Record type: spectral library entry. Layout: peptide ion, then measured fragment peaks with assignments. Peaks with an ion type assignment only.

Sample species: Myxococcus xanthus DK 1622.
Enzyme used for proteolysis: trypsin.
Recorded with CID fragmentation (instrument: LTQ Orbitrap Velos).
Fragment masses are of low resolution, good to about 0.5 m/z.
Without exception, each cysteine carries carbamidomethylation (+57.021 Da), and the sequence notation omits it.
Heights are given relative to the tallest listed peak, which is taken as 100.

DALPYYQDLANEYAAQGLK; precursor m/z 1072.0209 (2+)
1) 587.5;8 y6
2) 723.5;7 b6
3) 750.5;10 y7
4) 851.6;6 b7
5) 852.6;3 b7 isotope
6) 879.5;5 y8
7) 922.8;100 y16++
8) 966.7;5 b8
9) 967.6;3 b8 isotope
10) 979.4;13 y17++
11) 993.5;13 y9
12) 994.7;10 y9 isotope
13) 1150.7;6 b10
14) 1151.5;3 b10 isotope
15) 1177.8;11 y11
16) 1178.8;3 y11 isotope
17) 1292.8;11 y12
18) 1293.9;8 y12 isotope
19) 1393.9;5 b12
20) 1420.9;16 y13
21) 1421.9;7 y13 isotope
22) 1539.9;4 b13-NH3
23) 1556.9;4 b13
24) 1558.0;4 b13 isotope
25) 1584.0;8 y14
26) 1698.8;5 b15
27) 1844.1;5 y16
Confidence: 0.99

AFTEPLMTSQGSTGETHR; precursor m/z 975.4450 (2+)
1) 413.4;17 y3
2) 431.2;13 b4-H2O
3) 599.3;22 y5
4) 700.4;25 y6
5) 742.5;21 y14-H2O++
6) 751.5;100 y14++
7) 762.3;16 a7
8) 772.6;14 b7-H2O
9) 787.6;21 y7
10) 790.6;16 b7
11) 807.1;14 y15-H2O++
12) 844.4;58 y8
13) 845.5;22 y8 isotope
14) 866.7;32 y16++
15) 891.4;13 b8
16) 954.5;16 y9-H2O
17) 955.6;23 y9-NH3
18) 1059.6;63 y10
19) 1060.6;21 y10 isotope
20) 1160.6;94 y11
21) 1291.8;44 y12
22) 1292.7;25 y12 isotope
23) 1501.8;86 y14
24) 1503.0;55 y14 isotope
25) 1776.0;12 b17
26) 1777.1;13 b17 isotope
Confidence: 0.90

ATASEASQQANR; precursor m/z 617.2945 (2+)
1) 289.3;18 y2
2) 331.4;6 b4
3) 360.3;9 y3
4) 442.3;11 b5-H2O
5) 460.3;7 b5
6) 470.5;7 y4-H2O
7) 488.4;34 y4
8) 514.3;6 b6-NH3
9) 598.4;21 y5-H2O
10) 599.4;100 y5-NH3
11) 703.4;29 y6
12) 746.6;6 b8
13) 774.5;27 y7
14) 775.6;14 y7 isotope
Confidence: 0.99